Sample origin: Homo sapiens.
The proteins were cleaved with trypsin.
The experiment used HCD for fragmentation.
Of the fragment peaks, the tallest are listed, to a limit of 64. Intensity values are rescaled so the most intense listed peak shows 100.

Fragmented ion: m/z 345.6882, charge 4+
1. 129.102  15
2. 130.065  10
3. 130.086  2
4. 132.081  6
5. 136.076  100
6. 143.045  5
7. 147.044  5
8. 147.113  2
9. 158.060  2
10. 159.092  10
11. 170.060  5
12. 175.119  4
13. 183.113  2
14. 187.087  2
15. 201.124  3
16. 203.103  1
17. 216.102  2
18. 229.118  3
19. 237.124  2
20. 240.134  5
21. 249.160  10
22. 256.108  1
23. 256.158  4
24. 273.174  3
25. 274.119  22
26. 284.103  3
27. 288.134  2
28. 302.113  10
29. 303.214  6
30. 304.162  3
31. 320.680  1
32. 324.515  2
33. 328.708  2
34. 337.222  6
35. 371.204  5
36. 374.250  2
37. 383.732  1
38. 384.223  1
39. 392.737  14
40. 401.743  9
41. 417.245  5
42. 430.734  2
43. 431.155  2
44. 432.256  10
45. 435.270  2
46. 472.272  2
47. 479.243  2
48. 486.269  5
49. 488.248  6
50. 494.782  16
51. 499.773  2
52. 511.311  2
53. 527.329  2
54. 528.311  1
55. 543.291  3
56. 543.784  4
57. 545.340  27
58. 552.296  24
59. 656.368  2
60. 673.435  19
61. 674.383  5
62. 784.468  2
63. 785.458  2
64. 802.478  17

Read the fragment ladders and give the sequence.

The uncharged mass of the precursor at m/z 345.6882 (4+) is 1378.724 Da.

y ladder as read from the C-terminus, with water plus a proton (19.018) as the base:
y1 147.113: +128.095 = K
y2 303.214: +156.101 = R
y3 432.256: +129.042 = E
y4 545.340: +113.084 = L/I
y5 673.435: +128.095 = K
y6 802.478: +129.043 = E
Spacing between the final y ion and MH+: 577.25 = residues left unassigned

Partial sequence: [gap 577.25]EKLERK. Any L could be I.

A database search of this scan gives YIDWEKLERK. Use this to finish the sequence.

577.25: YIDW, 577.254 by calculation
Its calculated mass is 1378.725 Da, and the precursor gives 1378.724.

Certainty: 99%
Fragment ions: y1-H2O at 129.102, y1-NH3 at 130.086, immonium Y at 136.076, y1 at 147.113, immonium W at 159.092, int ID-CO at 201.124, int ID at 229.118, a2 at 249.160, y4++ at 273.174, int DW-CO at 274.119, int DW at 302.113, y2 at 303.214, y5-NH3++ at 328.708, y5++ at 337.222, y6-H2O++ at 392.737, y6++ at 401.743, int DWE at 431.155, y3 at 432.256, y7-NH3++ at 486.269, y7++ at 494.782, y4-H2O at 527.329, y4-NH3 at 528.311, y8-H2O++ at 543.291, y8-NH3++ at 543.784, y4 at 545.340, y8++ at 552.296, y5 at 673.435, y6-H2O at 784.468, y6-NH3 at 785.458, y6 at 802.478